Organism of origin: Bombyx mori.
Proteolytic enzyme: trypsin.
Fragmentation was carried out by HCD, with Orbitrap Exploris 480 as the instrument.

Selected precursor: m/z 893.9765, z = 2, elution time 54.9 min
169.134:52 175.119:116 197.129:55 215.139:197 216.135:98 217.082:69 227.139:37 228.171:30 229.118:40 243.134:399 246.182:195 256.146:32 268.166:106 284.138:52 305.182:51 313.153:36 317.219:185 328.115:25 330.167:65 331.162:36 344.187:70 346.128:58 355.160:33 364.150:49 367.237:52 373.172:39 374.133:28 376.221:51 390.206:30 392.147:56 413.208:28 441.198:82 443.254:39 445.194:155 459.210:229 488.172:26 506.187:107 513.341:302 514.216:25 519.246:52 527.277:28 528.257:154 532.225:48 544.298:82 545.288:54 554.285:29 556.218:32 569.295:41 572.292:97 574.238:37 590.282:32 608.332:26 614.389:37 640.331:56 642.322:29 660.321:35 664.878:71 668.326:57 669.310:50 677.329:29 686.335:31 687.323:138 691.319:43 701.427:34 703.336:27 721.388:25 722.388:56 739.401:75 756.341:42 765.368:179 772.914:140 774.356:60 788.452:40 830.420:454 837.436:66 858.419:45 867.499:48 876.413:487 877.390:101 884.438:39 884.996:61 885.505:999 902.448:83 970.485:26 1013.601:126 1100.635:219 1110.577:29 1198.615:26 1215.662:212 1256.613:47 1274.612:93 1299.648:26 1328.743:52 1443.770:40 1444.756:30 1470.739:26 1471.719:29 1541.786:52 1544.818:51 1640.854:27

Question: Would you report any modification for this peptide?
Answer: Modifications to report: none.

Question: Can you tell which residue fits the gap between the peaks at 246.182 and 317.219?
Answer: A difference of 71.037 is observed; it matches alanine (A), residue mass 71.037.

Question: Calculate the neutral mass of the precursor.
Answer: 1785.938 Da, i.e. (m/z − 1.00728) × 2.

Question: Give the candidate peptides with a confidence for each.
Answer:
* LETDLDSKPSSTPVAVK, probability 99%

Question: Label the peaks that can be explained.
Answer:
internal PV-CO 169.134
internal PV 197.129
a2+ 215.139
internal SK 216.135
internal TD 217.082
y2-H2O+ 228.171
internal DL 229.118
b2+ 243.134
y2+ 246.182
internal PVA 268.166
internal DSK-H2O 313.153
y3+ 317.219
internal ETD-H2O 328.115
internal TDL 330.167
internal DSK 331.162
b3+ 344.187
internal ETD 346.128
internal PVAV 367.237
internal PSST 373.172
b4-H2O+ 441.198
y9++ 443.254
internal TDLD 445.194
b4+ 459.210
y5+ 513.341
a5+ 544.298
b5-H2O+ 554.285
internal PSSTPV 569.295
b5+ 572.292
y12++ 608.332
y6+ 614.389
y13++ 664.878
b6-H2O+ 669.310
b13-H2O++ 677.329
b13++ 686.335
b6+ 687.323
y7+ 701.427
y14++ 722.388
b7-H2O+ 756.341
y15++ 772.914
b7+ 774.356
y8+ 788.452
y16++ 837.436
y9-H2O+ 867.499
b8-H2O+ 884.438
y9+ 885.505
b8+ 902.448
y10+ 1013.601
y11+ 1100.635
y12+ 1215.662
b12-H2O+ 1256.613
b12+ 1274.612
y13+ 1328.743
y14+ 1443.770
b14+ 1470.739
b15+ 1541.786
y15+ 1544.818
b16+ 1640.854

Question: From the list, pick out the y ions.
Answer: y2, y3, y5, y6, y7, y8, y9, y10, y11, y12, y13, y14, y15 and y16.

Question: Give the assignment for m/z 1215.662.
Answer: You are looking at y12+ at m/z 1215.662, which corresponds to the last 12 residues (DSKPSSTPVAVK), charge 1+.

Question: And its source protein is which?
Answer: Modifier of mdg4 (100127127, A0A8R2QVR3), residues 150 to 166 (other genes whose proteins hold it: 1).